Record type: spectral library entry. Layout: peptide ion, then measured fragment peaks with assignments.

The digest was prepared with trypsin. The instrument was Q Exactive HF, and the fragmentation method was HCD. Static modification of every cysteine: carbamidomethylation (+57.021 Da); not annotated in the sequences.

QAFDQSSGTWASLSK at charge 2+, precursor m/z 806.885
- 120.081 / 26 [Imm-F]
- 129.102 / 26 [y1-H2O]
- 130.086 / 9 [y1-NH3]
- 147.113 / 13 [y1]
- 155.081 / 9
- 172.107 / 20 [a2]
- 199.107 / 11
- 200.102 / 22 [b2]
- 234.145 / 21 [y2]
- 239.113 / 12
- 240.097 / 23
- 244.091 / 10
- 257.124 / 13
- 298.175 / 15
- 326.170 / 15
- 330.144 / 13 [b3-NH3]
- 347.173 / 12 [b3]
- 368.154 / 10
- 369.140 / 39
- 386.164 / 12
- 388.228 / 10
- 427.217 / 32
- 434.259 / 23 [y4]
- 444.185 / 11 [b4-H2O]
- 445.168 / 15 [b4-NH3]
- 462.196 / 11 [b4]
- 482.221 / 25
- 487.291 / 10 [y5-H2O]
- 505.294 / 17 [y5]
- 526.285 / 19
- 553.258 / 26
- 623.311 / 18
- 624.305 / 10
- 686.405 / 14
- 691.378 / 12 [y6]
- 756.888 / 13
- 769.360 / 12
- 773.443 / 9
- 788.437 / 30
- 788.873 / 10
- 789.381 / 12
- 797.432 / 32
- 797.884 / 99 [p-H2O²⁺]
- 845.459 / 71
- 849.439 / 23 [y8]
- 913.467 / 10
- 936.477 / 36 [y9]
- 937.468 / 9
- 971.533 / 93
- 974.500 / 28
- 1010.527 / 24
- 1023.502 / 57 [y10]
- 1042.570 / 36
- 1088.543 / 100
- 1113.608 / 32
- 1134.533 / 16 [y11-NH3]
- 1151.554 / 20 [y11]
- 1187.614 / 55
- 1266.589 / 31 [y12]
- 1316.652 / 52
- 1355.728 / 17
- 1413.652 / 31 [y13]
- 1414.689 / 10
- 1415.724 / 16
Match probability: 0.99

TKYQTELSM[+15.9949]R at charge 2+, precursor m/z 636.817
- 104.232 / 5
- 121.229 / 6
- 129.102 / 100
- 155.467 / 6
- 163.784 / 5
- 175.118 / 9 [y1]
- 185.128 / 5
- 188.804 / 6
- 212.140 / 12 [b2-H2O]
- 230.149 / 48 [b2]
- 298.870 / 8
- 303.887 / 9
- 311.124 / 7
- 320.158 / 7
- 375.201 / 9 [b3-H2O]
- 393.212 / 19 [b3]
- 402.466 / 6
- 477.741 / 7
- 522.269 / 9 [y4]
- 587.313 / 10 [y5-CH4SO]
- 595.790 / 6
- 604.269 / 8
- 604.810 / 18
- 628.296 / 8 [p-NH3²⁺]
- 651.312 / 9 [y5]
- 688.353 / 15
- 752.363 / 32 [y6]
- 796.408 / 7
- 816.413 / 20
- 880.419 / 35 [y7]
- 979.477 / 78 [y8-CH4SO]
- 1043.476 / 81 [y8]
Match probability: 0.99

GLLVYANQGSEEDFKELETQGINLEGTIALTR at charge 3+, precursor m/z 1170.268
- 276.166 / 10 [y2]
- 284.196 / 65 [b3]
- 355.271 / 10 [a4]
- 383.264 / 20 [b4]
- 389.249 / 7 [y3]
- 433.242 / 5
- 447.259 / 6 [internal LVYA]
- 454.299 / 5
- 460.286 / 18 [y4]
- 518.310 / 6
- 546.328 / 9 [b5]
- 573.371 / 8 [y5]
- 589.369 / 6 [a6]
- 617.368 / 8 [b6]
- 674.413 / 5 [y6]
- 714.384 / 5 [b7-NH3]
- 731.438 / 39 [y7]
- 842.441 / 12 [b8-NH3]
- 859.466 / 7 [b8]
- 860.480 / 46 [y8]
- 891.417 / 6
- 973.565 / 24 [y9]
- 1067.582 / 12
- 1068.064 / 5
- 1070.562 / 6
- 1087.607 / 70 [y10]
- 1146.506 / 5
- 1164.509 / 6
- 1189.624 / 8
- 1190.097 / 5
- 1200.691 / 16 [y11]
- 1257.713 / 59 [y12]
- 1297.133 / 5 [y23²⁺]
- 1297.645 / 12 [y23²⁺+i]
- 1316.637 / 5 [b24-NH3²⁺]
- 1317.153 / 10 [y24-NH3²⁺]
- 1325.650 / 20 [y24²⁺]
- 1326.149 / 52 [y24²⁺+i]
- 1381.214 / 10
- 1381.673 / 19
- 1385.771 / 15 [y13]
- 1390.174 / 13
- 1429.665 / 6
- 1438.192 / 8 [y26-NH3²⁺]
- 1446.699 / 19 [y26²⁺]
- 1447.196 / 53 [y26²⁺+i]
- 1473.707 / 8 [y27-NH3²⁺]
- 1482.215 / 20 [y27²⁺]
- 1482.713 / 62 [y27²⁺+i]
- 1484.190 / 6
- 1486.822 / 27 [y14]
- 1488.801 / 8
- 1555.237 / 13 [y28-NH3²⁺]
- 1556.712 / 5
- 1563.750 / 24 [y28²⁺]
- 1564.246 / 100
- 1613.776 / 19
- 1615.851 / 19 [y15]
- 1728.953 / 10 [y16]
- 1857.996 / 10 [y17]
- 1894.893 / 6
- 2022.947 / 6 [b18]
- 2023.963 / 9 [b18+i]
- 2134.175 / 8
Match probability: 0.99

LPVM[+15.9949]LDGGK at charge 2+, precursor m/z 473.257
- 70.066 / 36 [Imm-P]
- 72.081 / 23 [Imm-V]
- 81.337 / 3
- 84.045 / 3
- 84.081 / 10 [Imm-K-NH3]
- 86.091 / 6
- 86.097 / 100 [Imm-L/I]
- 102.055 / 4
- 104.053 / 6 [Imm-M]
- 110.071 / 4
- 120.081 / 11
- 129.102 / 21 [y1-H2O]
- 130.086 / 7 [y1-NH3]
- 136.076 / 11
- 147.112 / 13 [y1]
- 155.117 / 3
- 157.132 / 3
- 169.133 / 20 [internal PV-CO]
- 169.363 / 3
- 173.128 / 6
- 175.119 / 7
- 183.112 / 4
- 183.149 / 12 [a2]
- 187.144 / 3
- 191.499 / 3
- 192.952 / 3
- 197.128 / 13 [internal PV]
- 199.179 / 6
- 201.123 / 7 [internal LD-CO]
- 211.143 / 11 [b2]
- 227.175 / 3
- 228.134 / 7
- 229.119 / 4 [internal LD]
- 261.155 / 24 [y3]
- 310.212 / 3 [b3]
- 344.163 / 5 [internal PVM[+15.9949]]
- 376.183 / 4 [y4]
- 384.715 / 25 [y8-CH4SO²⁺]
- 399.679 / 4
- 404.160 / 3
- 407.708 / 4 [y8-H2O²⁺]
- 416.649 / 4
- 416.714 / 100 [y8²⁺]
- 416.761 / 2
- 457.243 / 3 [b4]
- 489.265 / 9 [y5]
- 520.236 / 3
- 572.299 / 18 [y6-CH4SO]
- 603.350 / 3
- 633.316 / 6
- 636.301 / 24 [y6]
- 671.372 / 14 [y7-CH4SO]
- 685.357 / 4 [b6]
- 717.430 / 3
- 718.373 / 4
- 735.370 / 25 [y7]
- 744.426 / 3
- 746.398 / 4
- 768.418 / 11 [y8-CH4SO]
- 832.423 / 20 [y8]
Match probability: 0.99

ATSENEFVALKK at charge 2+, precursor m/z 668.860
- 100.076 / 19
- 102.112 / 8
- 109.948 / 7
- 127.086 / 8
- 129.102 / 53 [y1-H2O]
- 130.085 / 11 [y1-NH3]
- 132.319 / 8
- 145.097 / 46 [a2]
- 147.112 / 28 [y1]
- 149.778 / 8
- 155.081 / 23 [b2-H2O]
- 173.092 / 50 [b2]
- 189.086 / 17 [internal TS]
- 195.134 / 9
- 199.070 / 8 [internal SE-H2O]
- 205.934 / 8
- 217.081 / 23 [internal SE]
- 224.103 / 8
- 242.112 / 28 [b3-H2O]
- 275.207 / 34 [y2]
- 359.026 / 11
- 361.029 / 10
- 371.158 / 10 [b4-H2O]
- 388.290 / 20 [y3]
- 391.159 / 8 [internal NEF]
- 402.359 / 7
- 459.329 / 49 [y4]
- 530.297 / 8 [y9-H2O²⁺]
- 558.391 / 24 [y5]
- 573.812 / 11 [y10-H2O²⁺]
- 582.815 / 57 [y10²⁺]
- 605.330 / 8
- 615.235 / 8
- 632.817 / 10
- 633.337 / 27 [y11²⁺]
- 650.850 / 9
- 651.337 / 17
- 659.855 / 16 [p-H2O²⁺]
- 660.351 / 17 [p-NH3²⁺]
- 705.461 / 45 [y6]
- 834.502 / 30 [y7]
- 931.521 / 13 [y8-NH3]
- 948.548 / 76 [y8]
- 969.307 / 8
- 1077.593 / 26 [y9]
- 1078.583 / 10
- 1080.538 / 7
- 1164.620 / 100 [y10]
Match probability: 0.99